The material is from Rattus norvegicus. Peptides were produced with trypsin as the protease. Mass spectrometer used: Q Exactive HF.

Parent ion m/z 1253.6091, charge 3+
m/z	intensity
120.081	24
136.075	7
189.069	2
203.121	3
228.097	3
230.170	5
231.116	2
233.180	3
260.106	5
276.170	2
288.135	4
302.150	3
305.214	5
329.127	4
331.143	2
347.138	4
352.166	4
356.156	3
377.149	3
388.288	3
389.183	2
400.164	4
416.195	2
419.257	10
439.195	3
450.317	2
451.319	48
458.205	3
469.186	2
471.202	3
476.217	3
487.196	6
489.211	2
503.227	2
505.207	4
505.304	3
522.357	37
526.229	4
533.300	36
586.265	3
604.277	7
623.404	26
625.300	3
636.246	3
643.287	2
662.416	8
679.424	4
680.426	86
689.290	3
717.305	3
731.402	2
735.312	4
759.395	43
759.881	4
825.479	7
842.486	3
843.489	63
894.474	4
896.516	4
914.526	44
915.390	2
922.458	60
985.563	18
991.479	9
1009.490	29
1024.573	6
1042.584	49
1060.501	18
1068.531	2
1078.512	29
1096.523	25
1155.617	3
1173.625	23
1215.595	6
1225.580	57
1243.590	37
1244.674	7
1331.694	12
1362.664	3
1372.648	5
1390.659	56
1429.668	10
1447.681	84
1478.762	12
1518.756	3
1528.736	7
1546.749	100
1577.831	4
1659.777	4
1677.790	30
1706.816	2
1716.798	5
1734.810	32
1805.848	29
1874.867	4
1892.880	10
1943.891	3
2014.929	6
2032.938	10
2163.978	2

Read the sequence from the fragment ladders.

A precursor at m/z 1253.6091 with charge 3+ means a neutral mass of 3757.805 Da.

y ladder, starting at 19.018 for water plus a proton, read from the C-terminus:
y1 451.319: +432.301 = K(+304.21)
y2 522.357: +71.038 = A
y3 623.404: +101.047 = T
y4 680.426: +57.022 = G
y5 843.489: +163.063 = Y
y6 914.526: +71.037 = A
y7 985.563: +71.037 = A
y8 1042.584: +57.021 = G
y9 1173.625: +131.041 = M
y11 1331.694: +158.069 = possibly A + S, or G + T
y12 1478.762: +147.068 = F
y13 1577.831: +99.069 = V
Last y ion to whole peptide (MH+): 2180.98 = unidentified residues

b series, read from the N-terminus, beginning at a proton (1.007):
b1 419.257: +418.250 = N with the terminal +304.21
b2 533.300: +114.043 = N
b4 759.395: +226.095 = possibly E + P
b5 922.458: +163.063 = Y
b6 1009.490: +87.032 = S
b7 1096.523: +87.033 = S
b8 1243.590: +147.067 = F
b9 1390.659: +147.069 = F
b10 1447.681: +57.022 = G
b11 1546.749: +99.068 = V
b12 1677.790: +131.041 = M
b13 1734.810: +57.020 = G
b14 1805.848: +71.038 = A
b15 1892.880: +87.032 = S

b 1892.880 plus y 1577.831 differs from the neutral mass plus two protons by 289.11 = unidentified residues

Putting the steps together: (tmtpro)-NN<gap 226.095>YSSFFGVMGAS<gap 289.11>VF<gap 158.069>MGAAYGTAK(tmtpro). This is not a full sequence.

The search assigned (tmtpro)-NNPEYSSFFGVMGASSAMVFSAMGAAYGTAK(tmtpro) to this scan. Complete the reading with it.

226.095 = PE (calculated 226.095)
289.11 = SAM (calculated 289.110)
158.069 = SA (calculated 158.069)
The whole peptide comes to 3757.808 Da, against 3757.805 measured.

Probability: 0.99
Annotated peaks:
  451.319 y1
  522.357 y2
  623.404 y3
  680.426 y4
  843.489 y5
  914.526 y6
  985.563 y7
  1042.584 y8
  1173.625 y9
  1331.694 y11
  1478.762 y12
  1577.831 y13
  419.257 b1
  533.300 b2
  759.395 b4
  922.458 b5
  1009.490 b6
  1096.523 b7
  1243.590 b8
  1390.659 b9
  1447.681 b10
  1546.749 b11
  1677.790 b12
  1734.810 b13
  1805.848 b14
  1892.880 b15
  662.416 y4-H2O
  825.479 y5-H2O
  896.516 y6-H2O
  1024.573 y8-H2O
  1155.617 y9-H2O
  991.479 b6-H2O
  1078.512 b7-H2O
  1225.580 b8-H2O
  1372.648 b9-H2O
  1429.668 b10-H2O
  1528.736 b11-H2O
  1659.777 b12-H2O
  1716.798 b13-H2O
  1874.867 b15-H2O
  2032.938 b17-H2O
  2163.978 b18-H2O
  505.304 a2
  731.402 a4
  1068.531 a7
  1215.595 a8
  1362.664 a9
  1518.756 a11
  1706.816 a13
  189.069 internal-MG
  203.121 internal-VM-CO
  231.116 internal-VM
  260.106 internal-MGA
  288.135 internal-GVM
  331.143 internal-AMGA
  347.138 internal-MGAS
  352.166 internal-FFG
  377.149 internal-SSAM
  389.183 internal-SAMV
  439.195 internal-SFFG
  120.081 Imm-F
  136.075 Imm-Y
  305.214 tag ion